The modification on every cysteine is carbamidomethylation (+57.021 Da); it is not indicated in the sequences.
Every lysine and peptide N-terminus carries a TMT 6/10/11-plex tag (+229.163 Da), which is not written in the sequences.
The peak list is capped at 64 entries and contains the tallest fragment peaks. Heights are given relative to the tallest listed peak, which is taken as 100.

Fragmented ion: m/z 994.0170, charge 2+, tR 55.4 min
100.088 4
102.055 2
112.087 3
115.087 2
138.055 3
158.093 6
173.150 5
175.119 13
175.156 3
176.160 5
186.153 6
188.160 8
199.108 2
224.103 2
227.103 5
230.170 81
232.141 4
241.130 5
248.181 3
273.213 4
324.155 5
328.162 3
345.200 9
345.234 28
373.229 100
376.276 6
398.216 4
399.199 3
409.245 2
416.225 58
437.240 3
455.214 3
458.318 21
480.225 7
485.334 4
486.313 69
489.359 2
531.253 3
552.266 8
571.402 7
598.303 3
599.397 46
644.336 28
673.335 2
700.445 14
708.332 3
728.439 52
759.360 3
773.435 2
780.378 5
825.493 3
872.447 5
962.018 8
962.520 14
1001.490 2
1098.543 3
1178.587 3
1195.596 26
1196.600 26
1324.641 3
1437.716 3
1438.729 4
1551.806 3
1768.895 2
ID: E(me)ILEPPEIDLDASM(ox)R
Probability correct: 0.90
Chemical formula: C83[13C]4H144N19[15N]O30S
Calculated monoisotopic mass: 1986.0182 Da
Precursor neutral mass: 1986.019 Da
Residues whose order the peaks leave open: P6-D9, L10-D11, A12-M14
Peak labels:
100.088 4 ?
102.055 2 Imm-E
112.087 3 Imm-R-NH3
115.087 2 ?
138.055 3 ?
158.093 6 y(1)-NH3
173.150 5 ?
175.119 13 y(1)
175.156 3 ?
176.160 5 ?
186.153 6 ?
188.160 8 ?
199.108 2 EP-CO internal
224.103 2 ?
227.103 5 EP internal
230.170 81 intact tag
232.141 4 ?
241.130 5 ?
248.181 3 ?
273.213 4 ?
324.155 5 EPP internal
328.162 3 ?
345.200 9 ?
345.234 28 a(1)
373.229 100 b(1)
376.276 6 ?
398.216 4 ?
399.199 3 ?
409.245 2 ?
416.225 58 y(4)-CH4SO
437.240 3 LEPP internal
455.214 3 PEID internal
458.318 21 a(2)
480.225 7 y(4)
485.334 4 ?
486.313 69 b(2)
489.359 2 ?
531.253 3 y(5)-CH4SO
552.266 8 PPEID internal
571.402 7 a(3)
598.303 3 ?
599.397 46 b(3)
644.336 28 y(6)-CH4SO
673.335 2 ?
700.445 14 a(4)
708.332 3 y(6)
728.439 52 b(4)
759.360 3 y(7)-CH4SO
773.435 2 ?
780.378 5 ?
825.493 3 b(5)
872.447 5 y(8)-CH4SO
962.018 8 precursor-CH4SO++
962.520 14 precursor-CH4SO++ M+1
1001.490 2 y(9)-CH4SO
1098.543 3 y(10)-CH4SO
1178.587 3 ?
1195.596 26 y(11)-CH4SO
1196.600 26 y(11)-CH4SO M+1
1324.641 3 y(12)-CH4SO
1437.716 3 y(13)-CH4SO
1438.729 4 y(13)-CH4SO M+1
1551.806 3 ?
1768.895 2 ?

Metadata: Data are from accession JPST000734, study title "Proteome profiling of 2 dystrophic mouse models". Sample origin: Mus musculus. Peptides were produced with trypsin as the protease. Instrument and fragmentation method: Q Exactive, HCD.